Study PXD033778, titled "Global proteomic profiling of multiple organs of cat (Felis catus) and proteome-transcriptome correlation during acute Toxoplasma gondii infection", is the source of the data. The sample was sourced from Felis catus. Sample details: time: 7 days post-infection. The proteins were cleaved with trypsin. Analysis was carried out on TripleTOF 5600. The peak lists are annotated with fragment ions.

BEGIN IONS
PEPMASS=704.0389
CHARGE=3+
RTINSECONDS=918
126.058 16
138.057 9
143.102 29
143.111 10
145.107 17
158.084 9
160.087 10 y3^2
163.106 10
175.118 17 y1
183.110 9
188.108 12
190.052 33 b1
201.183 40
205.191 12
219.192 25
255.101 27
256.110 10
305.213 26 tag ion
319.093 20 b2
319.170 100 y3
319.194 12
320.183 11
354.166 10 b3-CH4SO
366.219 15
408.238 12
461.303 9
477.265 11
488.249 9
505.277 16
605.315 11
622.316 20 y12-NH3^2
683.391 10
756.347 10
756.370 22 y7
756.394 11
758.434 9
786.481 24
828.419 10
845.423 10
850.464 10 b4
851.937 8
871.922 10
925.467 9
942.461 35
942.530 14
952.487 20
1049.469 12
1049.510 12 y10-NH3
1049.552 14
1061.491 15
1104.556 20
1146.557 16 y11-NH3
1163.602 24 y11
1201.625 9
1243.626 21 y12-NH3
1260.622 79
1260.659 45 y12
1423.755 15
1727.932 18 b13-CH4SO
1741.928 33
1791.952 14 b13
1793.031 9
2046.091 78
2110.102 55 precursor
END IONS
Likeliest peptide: [+42.0106]-M[+15.9949]EVK[+304.2054]PPPGRPQPDSGR
Confidence: 90%
Modified residues: acetylation on the N-terminus, oxidation on M1 and an iTRAQ 8-plex tag on K4 | Elemental formula: C83[13C]7H148N27[15N]O28S | Theoretical neutral mass: 2109.0944 Da | Intensity explained: 37% | Bond coverage: 7 of 15 | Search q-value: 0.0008 | Protein: RRM domain-containing protein (HNRNPA3, A0ABI7ZHC8) | Position in protein: 1-16 | Organism: Felis catus | Precursor neutral mass: 2109.095 Da